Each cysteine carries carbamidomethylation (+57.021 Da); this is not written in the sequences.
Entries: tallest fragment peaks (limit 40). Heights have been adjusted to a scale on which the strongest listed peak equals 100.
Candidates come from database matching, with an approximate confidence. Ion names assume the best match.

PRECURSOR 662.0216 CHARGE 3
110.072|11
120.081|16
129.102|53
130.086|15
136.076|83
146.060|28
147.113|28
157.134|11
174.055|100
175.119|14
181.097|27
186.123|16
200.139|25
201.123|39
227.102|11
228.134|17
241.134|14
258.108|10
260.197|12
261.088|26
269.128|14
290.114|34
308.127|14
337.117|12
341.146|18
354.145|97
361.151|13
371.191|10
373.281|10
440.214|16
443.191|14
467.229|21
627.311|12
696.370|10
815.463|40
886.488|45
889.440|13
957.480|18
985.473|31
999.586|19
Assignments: y(1) +K 147.11, y(2) +I 260.20, y(3) +L 373.28, y(7) 815.46, y(9) +LA 999.59, b(2) +AW[Dioxidation] 290.11, b(3) +A 361.15, b(9) 985.47, y(1)-18 129.10, y(1)-17 130.09, a(9) 957.48, int. PEN 341.15, int. QEL 371.19, int. PENV 440.21, int. GQQE 443.19
Rank 1: AW[Dioxidation]AGKPENVLAGQQELIK, 0.40
Neutral mass: 1983.043 Da

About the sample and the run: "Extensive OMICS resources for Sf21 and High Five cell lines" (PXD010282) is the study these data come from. The study's record names Spodoptera frugiperda and Trichoplusia ni. The proteins underwent trypsin digestion. Processing: isotope clusters collapsed and converted to charge 1; other peaks left as measured.